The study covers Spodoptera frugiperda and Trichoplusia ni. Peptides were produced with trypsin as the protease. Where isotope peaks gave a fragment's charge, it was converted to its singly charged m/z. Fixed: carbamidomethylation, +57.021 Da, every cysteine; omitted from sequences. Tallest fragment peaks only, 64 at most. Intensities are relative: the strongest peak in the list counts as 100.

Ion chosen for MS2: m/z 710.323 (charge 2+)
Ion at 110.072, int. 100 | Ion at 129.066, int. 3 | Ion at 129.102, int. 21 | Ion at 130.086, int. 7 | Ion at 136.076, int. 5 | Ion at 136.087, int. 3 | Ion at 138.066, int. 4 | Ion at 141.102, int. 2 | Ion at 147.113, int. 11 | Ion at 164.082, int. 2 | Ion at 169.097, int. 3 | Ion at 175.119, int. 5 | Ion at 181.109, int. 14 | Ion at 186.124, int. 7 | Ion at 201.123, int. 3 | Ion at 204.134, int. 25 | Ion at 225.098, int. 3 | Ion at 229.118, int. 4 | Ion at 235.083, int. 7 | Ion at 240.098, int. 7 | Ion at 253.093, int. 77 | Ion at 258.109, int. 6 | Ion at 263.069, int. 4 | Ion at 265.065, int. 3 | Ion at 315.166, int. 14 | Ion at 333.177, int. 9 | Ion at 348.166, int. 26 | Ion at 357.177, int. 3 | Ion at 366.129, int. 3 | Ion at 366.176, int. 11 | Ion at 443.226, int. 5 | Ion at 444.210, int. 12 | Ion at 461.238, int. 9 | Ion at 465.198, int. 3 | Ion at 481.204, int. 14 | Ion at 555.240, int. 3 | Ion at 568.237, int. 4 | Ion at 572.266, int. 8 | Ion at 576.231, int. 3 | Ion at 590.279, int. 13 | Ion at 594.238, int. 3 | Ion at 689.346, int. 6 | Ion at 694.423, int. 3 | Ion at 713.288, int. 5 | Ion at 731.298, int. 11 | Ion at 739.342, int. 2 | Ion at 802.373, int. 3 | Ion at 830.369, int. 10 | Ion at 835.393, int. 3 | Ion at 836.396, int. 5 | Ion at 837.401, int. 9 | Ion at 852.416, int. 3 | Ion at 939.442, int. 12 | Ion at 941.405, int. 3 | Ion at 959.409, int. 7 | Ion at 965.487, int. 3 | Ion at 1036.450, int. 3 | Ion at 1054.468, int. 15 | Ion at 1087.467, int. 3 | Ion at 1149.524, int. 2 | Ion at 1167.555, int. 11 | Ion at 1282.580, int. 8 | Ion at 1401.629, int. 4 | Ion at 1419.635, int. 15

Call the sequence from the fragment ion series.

With a charge of 2+, the precursor at m/z 710.323 amounts to 1418.631 Da as a neutral molecule.

y ions read from the C-terminal end; the starting point is water plus a proton (19.018):
y1 147.113: +128.095 = K
y2 204.134: +57.021 = G
y3 333.177: +129.043 = E
y4 461.238: +128.061 = Q
y5 590.279: +129.041 = E
y6 689.346: +99.067 = V
y7 852.416: +163.070 = Y
y8 939.442: +87.026 = S
y9 1054.468: +115.026 = tentatively D
y10 1167.555: +113.087 = L/I
y11 1282.580: +115.025 = D
From the end of the y ladder to the whole peptide (MH+): 137.06 = H

b ladder as read from the N-terminus, with a proton (1.007) as the base:
b2 253.093: +252.086 = a mass that would fit D + H
b3 366.176: +113.083 = L/I
b4 481.204: +115.028 = tentatively D
b5 568.237: +87.033 = S
b6 731.298: +163.061 = Y
b7 830.369: +99.071 = V
b8 959.409: +129.040 = E
b9 1087.467: +128.058 = Q
Taking water and the last b ion from MH+ leaves 314.16 = a mass that would fit K + W

That gives HDL(115.028 Da)SYVEQEGK; these steps do not settle the rest. L = Leu or Ile.

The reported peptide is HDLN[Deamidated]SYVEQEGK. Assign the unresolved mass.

The gap of 115.028 is N[Deamidated], calculated 115.027.
The whole peptide comes to 1418.631 Da, against 1418.631 measured.

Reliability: firm, 99%
Labelled peaks: immonium H at 110.072, b2 at 253.093, b3-H2O at 348.166, y2 at 204.134, y1-H2O at 129.102, precursor at 1419.635, y9 at 1054.468, y3-H2O at 315.166, b4 at 481.204, y5 at 590.279, y8 at 939.442, y4-NH3 at 444.210, y1 at 147.113, b3 at 366.176, y10 at 1167.555, b6 at 731.298, b7 at 830.369, y3 at 333.177, y4 at 461.238, y11 at 1282.580, y5-H2O at 572.266, y1-NH3 at 130.086, b8 at 959.409, y2-H2O at 186.124, b2-H2O at 235.083, int(EQ-H2O) at 240.098, y6 at 689.346, int(EQ) at 258.109, b6-H2O at 713.288, y4-H2O at 443.226, immonium Y at 136.076, b5 at 568.237, int(DL) at 229.118, y7 at 852.416, int(N[Deamidated]SY) at 366.129, a2 at 225.098, int(DL-CO) at 201.123, int(N[Deamidated]SYV) at 465.198, b9 at 1087.467, a7 at 802.373, b8-H2O at 941.405, y9-H2O at 1036.450, int(VEQ) at 357.177